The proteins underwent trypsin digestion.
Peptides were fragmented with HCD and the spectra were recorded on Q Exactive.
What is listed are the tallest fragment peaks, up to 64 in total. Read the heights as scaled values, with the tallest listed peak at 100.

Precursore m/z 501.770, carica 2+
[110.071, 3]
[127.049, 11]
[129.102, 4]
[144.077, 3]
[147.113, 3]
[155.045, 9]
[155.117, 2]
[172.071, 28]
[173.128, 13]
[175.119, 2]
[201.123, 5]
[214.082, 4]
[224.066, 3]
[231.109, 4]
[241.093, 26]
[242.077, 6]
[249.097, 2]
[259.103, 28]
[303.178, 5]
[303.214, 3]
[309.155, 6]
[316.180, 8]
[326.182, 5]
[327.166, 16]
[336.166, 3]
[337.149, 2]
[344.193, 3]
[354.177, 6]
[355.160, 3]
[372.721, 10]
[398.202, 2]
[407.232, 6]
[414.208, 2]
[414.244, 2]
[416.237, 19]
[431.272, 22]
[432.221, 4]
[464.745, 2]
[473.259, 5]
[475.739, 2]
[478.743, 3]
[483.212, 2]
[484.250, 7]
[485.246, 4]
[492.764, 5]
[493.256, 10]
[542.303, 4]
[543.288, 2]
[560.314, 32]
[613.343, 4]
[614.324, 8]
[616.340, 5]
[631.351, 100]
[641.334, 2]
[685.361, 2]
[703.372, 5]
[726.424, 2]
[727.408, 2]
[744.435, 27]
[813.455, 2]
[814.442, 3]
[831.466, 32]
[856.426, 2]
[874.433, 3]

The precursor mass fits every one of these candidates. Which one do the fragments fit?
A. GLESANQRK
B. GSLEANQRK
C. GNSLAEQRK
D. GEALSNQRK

GNSLAEQRK, listed as C. Matching b and y ions: 6 for A, 5 for B, 14 for C and 5 for D.

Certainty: near certain, 99%
Assigned peaks:
631.351 y5
560.314 y4
831.466 y7
172.071 b2
259.103 b3
744.435 y6
241.093 b3-H2O
431.272 y3
416.237 y7 2+
173.128 internal SL-CO
493.256 prec-NH3 2+
372.721 y6 2+
155.045 b2-NH3
316.180 y5 2+
614.324 y5-NH3
242.077 b3-NH3
354.177 b4-H2O
407.232 y7-H2O 2+
473.259 y8 2+
201.123 internal SL
492.764 prec-H2O 2+
129.102 y1-H2O
231.109 a3
613.343 y5-H2O
542.303 y4-H2O
485.246 internal AEQR
303.214 y2
355.160 b4-NH3
814.442 y7-NH3
147.113 y1
144.077 a2
727.408 y6-NH3
543.288 y4-NH3
464.745 y8-NH3 2+
414.244 y3-NH3
813.455 y7-H2O
414.208 internal EQR
856.426 b8
726.424 y6-H2O